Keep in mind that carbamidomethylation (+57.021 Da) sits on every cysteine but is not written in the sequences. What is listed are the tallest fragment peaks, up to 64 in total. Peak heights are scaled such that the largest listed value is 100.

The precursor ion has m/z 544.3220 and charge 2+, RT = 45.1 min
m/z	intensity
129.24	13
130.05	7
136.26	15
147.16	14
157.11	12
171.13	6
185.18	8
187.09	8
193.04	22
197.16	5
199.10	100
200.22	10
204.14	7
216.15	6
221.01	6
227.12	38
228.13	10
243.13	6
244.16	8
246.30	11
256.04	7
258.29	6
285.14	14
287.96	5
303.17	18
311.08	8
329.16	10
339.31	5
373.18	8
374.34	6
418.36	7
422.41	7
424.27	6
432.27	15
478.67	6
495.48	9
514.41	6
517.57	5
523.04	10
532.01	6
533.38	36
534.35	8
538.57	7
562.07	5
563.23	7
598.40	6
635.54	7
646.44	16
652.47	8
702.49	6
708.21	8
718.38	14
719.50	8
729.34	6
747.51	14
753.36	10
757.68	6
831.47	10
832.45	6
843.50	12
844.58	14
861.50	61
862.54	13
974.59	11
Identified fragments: 147.16 (y1), 246.30 (y2), 432.27 (y4), 533.38 (y5), 646.44 (y6), 747.51 (y7), 861.50 (y8), 974.59 (y9), 227.12 (b2), 129.24 (y1-H2O), 843.50 (y8-H2O), 844.58 (y8-NH3), 424.27 (b4-H2O), 199.10 (a2), 534.35 (y5 isotope), 862.54 (y8 isotope)
Best match: LLNTITGEVK 0.99
PTMs: none
Monoisotopic mass: 1086.6285 Da
Mass error: +0.9 ppm
Explained intensity: 50%
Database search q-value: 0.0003
Protein's organism: Methylorubrum extorquens

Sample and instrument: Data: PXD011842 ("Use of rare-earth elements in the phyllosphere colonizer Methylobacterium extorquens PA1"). The origin of the sample is Methylorubrum extorquens PA1. Enzyme: trypsin. Measured on Orbitrap Fusion (HCD). Fragments were measured at unit resolution, so match them within 0.5 m/z.